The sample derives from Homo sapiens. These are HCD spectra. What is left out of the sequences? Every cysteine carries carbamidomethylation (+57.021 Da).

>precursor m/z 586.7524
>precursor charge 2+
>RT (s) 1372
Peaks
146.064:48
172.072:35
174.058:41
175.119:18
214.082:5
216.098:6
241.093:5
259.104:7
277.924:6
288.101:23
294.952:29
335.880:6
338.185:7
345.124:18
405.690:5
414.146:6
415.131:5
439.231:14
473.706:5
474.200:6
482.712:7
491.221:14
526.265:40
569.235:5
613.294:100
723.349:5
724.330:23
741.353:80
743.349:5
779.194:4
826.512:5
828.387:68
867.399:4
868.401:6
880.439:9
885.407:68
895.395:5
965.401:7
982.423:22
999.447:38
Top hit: [Acetyl]-MNGSQSSTYR
Reliability: 99%
Close rivals: none found
Chemical formula: C46H73N15O19S; Precursor error: -2.2 ppm; Organism: Homo sapiens; Neutral mass: 1171.490 Da; Order taken from the database: none
Assignments: 613.294 y5, 741.353 y6, 828.387 y7, 885.407 y8, 146.064 a1, 174.058 b1, 526.265 y4, 999.447 y9, 172.072 int NG, 288.101 b2, 724.330 y6-NH3, 982.423 y9-NH3, 345.124 b3, 175.119 y1, 439.231 y3, 491.221 y9-H2O²⁺, 259.104 int NGS, 338.185 y2, 216.098 int SQ, 414.146 b4-H2O, 723.349 y6-H2O, 241.093 int NGS-H2O, 415.131 b4-NH3, 405.690 y7-H2O²⁺, 867.399 y8-H2O